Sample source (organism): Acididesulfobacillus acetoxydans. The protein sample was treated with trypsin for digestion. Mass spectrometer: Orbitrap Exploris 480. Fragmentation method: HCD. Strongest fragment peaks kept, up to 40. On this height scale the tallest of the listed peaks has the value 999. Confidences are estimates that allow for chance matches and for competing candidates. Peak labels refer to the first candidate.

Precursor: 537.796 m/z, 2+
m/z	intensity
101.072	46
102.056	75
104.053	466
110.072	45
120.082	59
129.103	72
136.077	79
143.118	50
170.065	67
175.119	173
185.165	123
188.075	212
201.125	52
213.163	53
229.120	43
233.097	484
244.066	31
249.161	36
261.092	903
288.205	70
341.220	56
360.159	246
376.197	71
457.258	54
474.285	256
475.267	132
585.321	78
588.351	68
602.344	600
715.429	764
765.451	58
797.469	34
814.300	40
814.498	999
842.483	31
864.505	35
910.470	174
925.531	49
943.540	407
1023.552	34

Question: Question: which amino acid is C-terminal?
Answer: Arginine, R.

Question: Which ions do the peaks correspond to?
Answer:
* 175.119 = y1
* 288.205 = y2
* 474.285 = y3
* 602.344 = y4
* 715.429 = y5
* 814.498 = y6
* 943.540 = y7
* 261.092 = b2
* 360.159 = b3
* 457.258 = y3-NH3
* 585.321 = y4-NH3
* 797.469 = y6-NH3
* 925.531 = y7-H2O
* 233.097 = a2
* 185.165 = internal-VI-CO
* 201.125 = internal-EV-CO
* 213.163 = internal-VI
* 229.120 = internal-EV
* 341.220 = internal-VIQ
* 101.072 = Q immonium
* 102.056 = E immonium
* 104.053 = M immonium

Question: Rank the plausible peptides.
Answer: MEVIQWLR
Certainty: confident
Competing matches: none

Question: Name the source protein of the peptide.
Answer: PrkA serine protein kinase C-terminal domain (DEACI_1900, A0A8S0XBH5), residues 1 to 8.

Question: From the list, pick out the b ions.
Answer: b2 and b3.

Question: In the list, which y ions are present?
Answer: y1, y2, y3, y4, y5, y6 and y7.

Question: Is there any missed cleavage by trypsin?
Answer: Count: 0.